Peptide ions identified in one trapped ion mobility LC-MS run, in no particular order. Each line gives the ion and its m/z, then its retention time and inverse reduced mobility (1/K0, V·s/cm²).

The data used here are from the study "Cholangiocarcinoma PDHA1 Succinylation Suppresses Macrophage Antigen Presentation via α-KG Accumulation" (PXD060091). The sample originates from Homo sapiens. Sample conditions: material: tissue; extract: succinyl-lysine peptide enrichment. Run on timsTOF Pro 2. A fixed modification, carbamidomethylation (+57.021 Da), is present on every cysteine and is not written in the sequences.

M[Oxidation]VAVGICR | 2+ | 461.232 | 14.4 min | 0.791
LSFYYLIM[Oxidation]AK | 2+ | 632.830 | 49.4 min | 0.945
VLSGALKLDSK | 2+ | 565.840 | 19.4 min | 0.932
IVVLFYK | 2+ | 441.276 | 38.7 min | 0.789
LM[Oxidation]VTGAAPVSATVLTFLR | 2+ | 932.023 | 56.7 min | 1.145
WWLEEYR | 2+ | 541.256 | 40.5 min | 0.874
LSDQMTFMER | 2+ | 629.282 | 29.0 min | 0.910
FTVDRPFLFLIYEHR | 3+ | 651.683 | 50.6 min | 0.926
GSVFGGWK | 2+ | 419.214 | 27.1 min | 0.753
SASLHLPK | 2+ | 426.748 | 12.9 min | 0.816
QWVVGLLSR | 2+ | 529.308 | 43.4 min | 0.876
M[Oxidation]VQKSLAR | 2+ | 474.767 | 4.5 min | 0.839
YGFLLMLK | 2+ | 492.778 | 51.1 min | 0.838
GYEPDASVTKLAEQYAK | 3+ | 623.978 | 33.9 min | 0.942
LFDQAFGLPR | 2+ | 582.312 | 42.5 min | 0.879
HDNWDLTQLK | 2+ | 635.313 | 27.3 min | 0.917